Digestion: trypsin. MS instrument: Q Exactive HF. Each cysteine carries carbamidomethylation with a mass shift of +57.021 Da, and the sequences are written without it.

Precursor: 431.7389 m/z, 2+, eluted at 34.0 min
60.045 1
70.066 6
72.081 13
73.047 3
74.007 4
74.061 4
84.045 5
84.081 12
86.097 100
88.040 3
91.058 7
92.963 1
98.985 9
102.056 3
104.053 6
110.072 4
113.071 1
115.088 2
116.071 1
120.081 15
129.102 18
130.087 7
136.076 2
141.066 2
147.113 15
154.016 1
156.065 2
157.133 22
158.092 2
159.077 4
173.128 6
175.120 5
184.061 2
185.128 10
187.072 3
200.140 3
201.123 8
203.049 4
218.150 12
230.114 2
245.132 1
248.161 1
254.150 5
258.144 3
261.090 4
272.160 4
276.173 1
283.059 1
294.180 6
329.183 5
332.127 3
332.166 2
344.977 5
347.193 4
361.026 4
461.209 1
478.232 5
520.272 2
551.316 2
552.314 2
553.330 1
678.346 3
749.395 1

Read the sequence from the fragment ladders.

Neutral precursor mass: 861.463 Da, from m/z 431.7389 at charge 2+.

y ladder (C-terminus first), start = water + proton (19.018):
y1 147.113: +128.095 = K
y2 218.150: +71.037 = A
y3 347.193: +129.043 = E
y4 478.232: +131.039 = M
y6 678.346: +200.114 = a gap, perhaps L/I + S, or T + V
Subtract the last y ion from the whole peptide (MH+): 184.12 = a gap, perhaps A + L/I

In the b series, reading runs from the N-terminus and begins at a proton (1.007):
b2 185.128: +184.121 = a gap, perhaps A + L/I
b3 272.160: +87.032 = S

The complement of y 478.232 lies 113.09 from b 272.160: L/I

Sequence with mass gaps: [gap 184.121]SLMEAK. Read L as L or I.

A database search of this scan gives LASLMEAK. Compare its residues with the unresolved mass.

- LA: calculated 184.121, observed 184.121
Whole peptide: calculated 861.463 Da, measured 861.463.

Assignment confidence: 99%
Annotated peaks: immonium L/I (86.097) | a2 (157.133) | y1-H2O (129.102) | y1 (147.113) | immonium K-NH3 (84.081) | y2 (218.150) | b2 (185.128) | y2-NH3 (201.123) | y1-NH3 (130.087) | immonium M (104.053) | y4 (478.232) | y3-H2O (329.183) | b3-H2O (254.150) | immonium E-H2O (84.045) | int AS (159.077) | int ME (261.090) | y3 (347.193) | b3 (272.160) | immonium E (102.056) | y6 (678.346) | y2-H2O (200.140) | int MEA (332.127) | int AS-H2O (141.066) | int SLM (332.166) | y4-NH3 (461.209) | int LM (245.132) | immonium S (60.045)